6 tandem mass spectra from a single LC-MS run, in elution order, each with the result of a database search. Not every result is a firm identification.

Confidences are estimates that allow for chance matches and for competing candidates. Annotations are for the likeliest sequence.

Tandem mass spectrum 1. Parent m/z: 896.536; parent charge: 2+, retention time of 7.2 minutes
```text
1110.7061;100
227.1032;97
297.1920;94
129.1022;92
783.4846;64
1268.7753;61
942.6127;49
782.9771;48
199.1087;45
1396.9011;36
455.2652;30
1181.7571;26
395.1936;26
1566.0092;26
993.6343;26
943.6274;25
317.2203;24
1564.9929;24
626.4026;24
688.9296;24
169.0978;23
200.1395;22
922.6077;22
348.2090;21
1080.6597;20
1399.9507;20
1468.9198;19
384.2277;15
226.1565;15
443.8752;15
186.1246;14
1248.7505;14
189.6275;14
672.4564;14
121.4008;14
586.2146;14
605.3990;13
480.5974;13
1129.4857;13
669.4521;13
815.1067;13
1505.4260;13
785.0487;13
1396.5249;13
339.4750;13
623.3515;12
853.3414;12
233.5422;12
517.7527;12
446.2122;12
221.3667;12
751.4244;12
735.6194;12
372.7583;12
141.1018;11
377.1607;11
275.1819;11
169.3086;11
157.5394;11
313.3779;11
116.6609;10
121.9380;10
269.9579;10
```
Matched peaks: none
Potential peptides: none found
Precursor neutral mass: 1791.057 Da

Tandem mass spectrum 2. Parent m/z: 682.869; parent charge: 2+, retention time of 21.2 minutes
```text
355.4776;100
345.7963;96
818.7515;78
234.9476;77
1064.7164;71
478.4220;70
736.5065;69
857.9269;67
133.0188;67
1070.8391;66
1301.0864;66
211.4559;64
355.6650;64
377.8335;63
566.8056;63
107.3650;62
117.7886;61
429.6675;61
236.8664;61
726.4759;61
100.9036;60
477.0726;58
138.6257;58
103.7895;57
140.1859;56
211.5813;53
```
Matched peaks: none
Potential peptides: unknown
Precursor neutral mass: 1363.723 Da

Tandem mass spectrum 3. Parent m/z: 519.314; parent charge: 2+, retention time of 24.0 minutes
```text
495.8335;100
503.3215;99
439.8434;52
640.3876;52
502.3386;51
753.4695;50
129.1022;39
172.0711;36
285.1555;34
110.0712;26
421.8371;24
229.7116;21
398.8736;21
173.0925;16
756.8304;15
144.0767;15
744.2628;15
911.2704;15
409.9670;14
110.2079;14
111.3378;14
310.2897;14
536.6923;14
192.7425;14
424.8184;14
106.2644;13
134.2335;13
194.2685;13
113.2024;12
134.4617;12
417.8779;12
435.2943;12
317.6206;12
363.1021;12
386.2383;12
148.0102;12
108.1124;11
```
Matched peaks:
640.39 y_5
753.47 y_6
172.07 b_2
285.16 b_3
144.08 a_2
110.07 imm. H
Potential peptides:
1) NGLIHRKTV | 90%
Calculated monoisotopic mass: 1036.6142 Da
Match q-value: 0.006
Protein match: Large ribosomal subunit protein eL28 (RPL28, P46779)
Precursor neutral mass: 1036.613 Da

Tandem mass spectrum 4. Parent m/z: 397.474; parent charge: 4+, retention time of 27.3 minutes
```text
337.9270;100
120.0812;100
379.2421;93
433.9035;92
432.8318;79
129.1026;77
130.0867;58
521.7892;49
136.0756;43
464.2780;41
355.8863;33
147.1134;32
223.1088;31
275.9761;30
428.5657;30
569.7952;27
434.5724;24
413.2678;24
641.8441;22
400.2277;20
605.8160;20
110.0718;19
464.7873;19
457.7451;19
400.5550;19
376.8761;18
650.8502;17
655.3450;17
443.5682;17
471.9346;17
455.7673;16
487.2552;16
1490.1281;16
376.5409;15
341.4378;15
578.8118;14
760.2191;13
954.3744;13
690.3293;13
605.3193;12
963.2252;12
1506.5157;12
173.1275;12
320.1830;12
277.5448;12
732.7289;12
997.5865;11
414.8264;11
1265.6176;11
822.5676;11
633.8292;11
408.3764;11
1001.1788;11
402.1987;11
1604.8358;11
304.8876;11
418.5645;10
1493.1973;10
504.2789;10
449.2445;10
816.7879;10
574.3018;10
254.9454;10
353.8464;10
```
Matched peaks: none
Potential peptides: not identified
Precursor neutral mass: 1585.867 Da

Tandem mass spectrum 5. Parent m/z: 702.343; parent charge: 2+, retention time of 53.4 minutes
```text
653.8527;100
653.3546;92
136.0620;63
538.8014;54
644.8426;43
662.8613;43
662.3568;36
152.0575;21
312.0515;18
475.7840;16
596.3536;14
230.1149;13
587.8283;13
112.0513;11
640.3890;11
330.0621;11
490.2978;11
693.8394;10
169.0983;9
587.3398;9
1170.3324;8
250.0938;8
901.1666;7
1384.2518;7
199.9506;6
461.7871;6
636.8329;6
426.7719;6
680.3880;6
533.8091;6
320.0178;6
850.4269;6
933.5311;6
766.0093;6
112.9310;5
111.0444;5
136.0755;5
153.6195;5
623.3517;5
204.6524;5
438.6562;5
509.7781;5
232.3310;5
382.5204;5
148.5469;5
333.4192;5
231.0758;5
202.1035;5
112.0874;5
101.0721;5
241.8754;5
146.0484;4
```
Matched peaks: none
Potential peptides: no reliable match
Precursor neutral mass: 1402.671 Da

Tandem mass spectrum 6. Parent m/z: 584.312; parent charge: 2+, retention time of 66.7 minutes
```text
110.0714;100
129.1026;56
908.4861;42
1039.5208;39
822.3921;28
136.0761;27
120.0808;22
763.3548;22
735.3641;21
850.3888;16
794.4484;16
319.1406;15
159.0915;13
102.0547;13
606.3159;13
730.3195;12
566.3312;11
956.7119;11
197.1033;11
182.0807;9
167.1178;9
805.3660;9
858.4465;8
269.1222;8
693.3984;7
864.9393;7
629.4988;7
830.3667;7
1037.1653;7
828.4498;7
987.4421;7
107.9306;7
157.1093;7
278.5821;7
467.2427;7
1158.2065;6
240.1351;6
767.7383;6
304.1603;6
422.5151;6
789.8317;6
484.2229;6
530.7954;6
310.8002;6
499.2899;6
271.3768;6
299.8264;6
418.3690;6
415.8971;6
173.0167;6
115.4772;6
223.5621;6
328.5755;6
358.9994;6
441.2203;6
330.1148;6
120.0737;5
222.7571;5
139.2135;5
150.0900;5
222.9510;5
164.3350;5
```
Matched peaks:
182.08 y_1
693.40 y_5
794.45 y_6
908.49 y_7
1039.52 y_8
102.05 imm. E
136.08 imm. Y
Potential peptides:
1) KMNTERILY | 95%
Calculated monoisotopic mass: 1166.6118 Da
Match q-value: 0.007
Protein match: Abnormal spindle-like microcephaly-associated protein (ASPM, Q8IZT6)
Precursor neutral mass: 1166.609 Da

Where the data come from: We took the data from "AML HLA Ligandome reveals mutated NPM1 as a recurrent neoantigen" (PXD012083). The sample material stems from Homo sapiens. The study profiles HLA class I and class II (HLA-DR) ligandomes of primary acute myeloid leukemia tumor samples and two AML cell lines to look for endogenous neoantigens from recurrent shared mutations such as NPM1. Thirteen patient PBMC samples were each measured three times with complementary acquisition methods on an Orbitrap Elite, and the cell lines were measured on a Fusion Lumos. Sample conditions: material: peripheral blood mononuclear cells; clinical group: acute myeloid leukemia; extract: HLA-bound peptides (immunoprecipitation). There was no protease digestion in this experiment. Fragmentation type: HCD.